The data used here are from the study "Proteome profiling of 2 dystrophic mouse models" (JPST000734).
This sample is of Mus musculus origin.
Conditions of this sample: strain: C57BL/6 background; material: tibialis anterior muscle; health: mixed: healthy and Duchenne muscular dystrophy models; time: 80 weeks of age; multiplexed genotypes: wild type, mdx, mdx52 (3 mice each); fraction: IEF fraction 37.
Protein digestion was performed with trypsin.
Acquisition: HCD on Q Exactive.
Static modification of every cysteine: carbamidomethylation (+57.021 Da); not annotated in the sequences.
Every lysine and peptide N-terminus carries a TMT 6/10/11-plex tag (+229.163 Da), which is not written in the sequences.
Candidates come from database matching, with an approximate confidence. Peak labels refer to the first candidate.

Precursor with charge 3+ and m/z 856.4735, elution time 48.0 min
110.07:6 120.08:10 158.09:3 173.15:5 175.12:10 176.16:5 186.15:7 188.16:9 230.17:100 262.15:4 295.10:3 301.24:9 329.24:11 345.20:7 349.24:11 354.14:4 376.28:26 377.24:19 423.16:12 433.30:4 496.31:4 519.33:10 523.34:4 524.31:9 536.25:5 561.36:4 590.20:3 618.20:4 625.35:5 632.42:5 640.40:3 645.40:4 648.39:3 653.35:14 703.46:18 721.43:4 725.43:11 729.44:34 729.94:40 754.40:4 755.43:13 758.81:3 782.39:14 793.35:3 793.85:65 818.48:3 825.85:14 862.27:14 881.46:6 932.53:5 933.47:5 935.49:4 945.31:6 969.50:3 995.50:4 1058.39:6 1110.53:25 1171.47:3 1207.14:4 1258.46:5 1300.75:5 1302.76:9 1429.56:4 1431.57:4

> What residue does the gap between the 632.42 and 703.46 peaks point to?
The gap is 71.04, which matches alanine (A), residue mass 71.04.

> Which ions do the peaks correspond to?
- y1 +K, 376.28
- y2 +E[+14.0157], 519.33
- y3 +L, 632.42
- y4 +A, 703.46
- y5 +D, 818.48
- y6 +N, 932.53
- y7²⁺ +K, 645.40
- y9²⁺ +PA, 729.44
- b1 +F, 377.24
- b2 +F, 524.31
- b3 +E, 653.35
- b4 +E, 782.39
- b5 +V, 881.46
- b6 +N, 995.50
- b7 +D, 1110.53
- a1, 349.24
- a2, 496.31
- a3, 625.35
- a4, 754.40
- PAKN internal, 640.40
- PAKND internal, 755.43
- imm(F), 120.08
- intact tag, 230.17
- y9²⁺ isotope, 729.94

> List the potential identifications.
FFEEVNDPAKNDALE[+14.0157]K
Reliability: 90%
Close rivals: none